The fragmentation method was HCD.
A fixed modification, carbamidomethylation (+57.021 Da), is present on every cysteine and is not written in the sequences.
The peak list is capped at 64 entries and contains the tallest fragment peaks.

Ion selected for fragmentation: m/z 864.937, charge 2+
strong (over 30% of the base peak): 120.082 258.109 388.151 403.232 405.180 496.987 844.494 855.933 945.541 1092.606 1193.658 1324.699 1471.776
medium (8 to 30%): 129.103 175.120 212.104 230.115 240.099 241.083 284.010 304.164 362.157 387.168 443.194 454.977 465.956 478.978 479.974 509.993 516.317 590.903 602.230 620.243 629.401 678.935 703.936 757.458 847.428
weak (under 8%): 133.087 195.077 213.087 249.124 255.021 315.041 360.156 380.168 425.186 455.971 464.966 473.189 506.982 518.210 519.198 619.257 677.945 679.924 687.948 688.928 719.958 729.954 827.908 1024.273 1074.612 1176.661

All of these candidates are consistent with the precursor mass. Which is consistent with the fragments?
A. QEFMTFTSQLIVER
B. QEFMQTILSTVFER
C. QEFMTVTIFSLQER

A; QEFMTFTSQLIVER.

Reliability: 99%
Peak assignments: 120.082 imm. F | 175.120 y1 | 230.115 a2 | 240.099 b2-H2O | 241.083 b2-NH3 | 249.124 internal TF | 258.109 b2 | 304.164 y2 | 362.157 internal FMT-H2O | 380.168 internal FMT | 387.168 b3-H2O | 388.151 b3-NH3 | 403.232 y3 | 405.180 b3 | 516.317 y4 | 518.210 b4-H2O | 519.198 b4-NH3 | 619.257 b5-H2O | 620.243 b5-NH3 | 629.401 y5 | 757.458 y6 | 844.494 y7 | 855.933 parent-H2O++ | 945.541 y8 | 1092.606 y9 | 1193.658 y10 | 1324.699 y11 | 1471.776 y12